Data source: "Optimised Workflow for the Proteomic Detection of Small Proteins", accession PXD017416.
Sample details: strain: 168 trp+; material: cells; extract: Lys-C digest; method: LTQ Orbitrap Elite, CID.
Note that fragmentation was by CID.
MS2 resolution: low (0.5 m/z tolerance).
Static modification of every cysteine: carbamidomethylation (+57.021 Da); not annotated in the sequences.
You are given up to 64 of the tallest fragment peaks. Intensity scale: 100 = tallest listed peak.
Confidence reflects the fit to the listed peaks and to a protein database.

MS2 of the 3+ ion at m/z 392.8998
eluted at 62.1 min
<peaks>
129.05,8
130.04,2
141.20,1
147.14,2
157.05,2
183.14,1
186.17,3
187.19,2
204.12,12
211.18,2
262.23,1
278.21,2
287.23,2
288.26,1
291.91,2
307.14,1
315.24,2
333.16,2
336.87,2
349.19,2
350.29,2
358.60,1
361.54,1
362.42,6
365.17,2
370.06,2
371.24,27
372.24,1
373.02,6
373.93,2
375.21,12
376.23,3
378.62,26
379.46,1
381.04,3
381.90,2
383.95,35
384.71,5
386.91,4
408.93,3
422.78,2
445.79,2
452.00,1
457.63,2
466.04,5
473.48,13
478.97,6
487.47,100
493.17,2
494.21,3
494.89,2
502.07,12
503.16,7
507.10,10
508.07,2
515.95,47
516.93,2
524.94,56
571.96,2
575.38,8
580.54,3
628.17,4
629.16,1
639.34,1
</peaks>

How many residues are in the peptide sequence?
9 residues.

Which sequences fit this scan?
[Carbamyl]-LIRRYVEGK
Estimated probability: 0.90

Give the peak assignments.
487.47	b7++
515.95	b8++
204.12	y2
502.07	y8-H2O++
186.17	y2-H2O
147.14	y1
422.78	b6++
291.91	b4++
333.16	y3

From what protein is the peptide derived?
Uncharacterized protein YgxA (ygxA, Q04385), residues 129 to 137.

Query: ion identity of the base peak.
The ion b7++ accounts for m/z 487.47: the first 7 residues (LIRRYVE), charge 2+.

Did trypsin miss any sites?
Missed cleavage count: 2; located after R3 and R4.

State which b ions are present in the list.
b4, b6, b7 and b8.